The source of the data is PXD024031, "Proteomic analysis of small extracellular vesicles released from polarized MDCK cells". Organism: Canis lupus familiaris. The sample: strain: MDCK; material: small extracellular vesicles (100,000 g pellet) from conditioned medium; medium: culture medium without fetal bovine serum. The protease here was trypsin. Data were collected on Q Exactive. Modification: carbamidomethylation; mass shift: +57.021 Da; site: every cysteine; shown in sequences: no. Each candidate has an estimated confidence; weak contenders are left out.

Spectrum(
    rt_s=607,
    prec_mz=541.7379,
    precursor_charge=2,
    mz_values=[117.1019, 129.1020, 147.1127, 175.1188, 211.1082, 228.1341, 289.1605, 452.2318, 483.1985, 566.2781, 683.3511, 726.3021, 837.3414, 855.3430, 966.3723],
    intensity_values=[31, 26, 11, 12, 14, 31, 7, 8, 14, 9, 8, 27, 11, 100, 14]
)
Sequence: VQECNYNR, near certain, 99%
Mods: only the fixed ones | Chemical formula: C43H67N15O16S | Mass error: +0.1 ppm | Intensity explained: 76% | Backbone bonds with an ion: 6 of 7 | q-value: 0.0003 | Protein: Plakophilin 4 (PKP4, A0A8P0TC61) | Observed mass: 1081.461 Da | Stretches of unproven order: V1-Q2
Annotation:
| m/z | ion |
|---|---|
| 175.1188 | y1 |
| 289.1605 | y2 |
| 452.2318 | y3 |
| 566.2781 | y4 |
| 726.3021 | y5 |
| 855.3430 | y6 |
| 228.1341 | b2 |
| 837.3414 | y6-H2O |
| 966.3723 | y7-NH3 |
| 483.1985 | y7-H2O(2+) |
| 211.1082 | b2-NH3 |